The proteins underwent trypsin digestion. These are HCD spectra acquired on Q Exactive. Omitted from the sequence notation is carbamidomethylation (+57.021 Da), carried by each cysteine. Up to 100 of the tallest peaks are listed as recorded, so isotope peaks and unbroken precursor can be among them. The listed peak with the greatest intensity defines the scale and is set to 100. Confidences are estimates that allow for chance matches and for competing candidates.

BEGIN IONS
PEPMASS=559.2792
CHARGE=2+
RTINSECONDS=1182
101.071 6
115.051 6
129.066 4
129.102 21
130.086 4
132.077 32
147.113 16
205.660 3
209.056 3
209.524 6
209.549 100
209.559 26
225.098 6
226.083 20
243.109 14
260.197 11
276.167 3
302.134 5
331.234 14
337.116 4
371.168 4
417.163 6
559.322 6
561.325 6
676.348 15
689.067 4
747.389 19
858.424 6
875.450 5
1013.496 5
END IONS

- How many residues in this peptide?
  Residues: 10.

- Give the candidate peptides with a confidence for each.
  NQQADTEALK [confident]

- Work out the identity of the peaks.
  imm(Q) 101.071, y1-H2O 129.102, y1-NH3 130.086, y1 147.113, b2-H2O 225.098, b2-NH3 226.083, b2 243.109, y2 260.197, int. TEA 302.134, y3 331.234, b3 371.168, int. ADTE 417.163, y5 561.325, y6 676.348, y7 747.389, y8-NH3 858.424, y8 875.450

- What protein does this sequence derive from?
  Ski_Sno domain-containing protein (A0A1I8ISC1), residues 741 to 750; it is shared, with other genes numbering 8.

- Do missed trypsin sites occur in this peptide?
  There are none.

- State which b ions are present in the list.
  b2 and b3.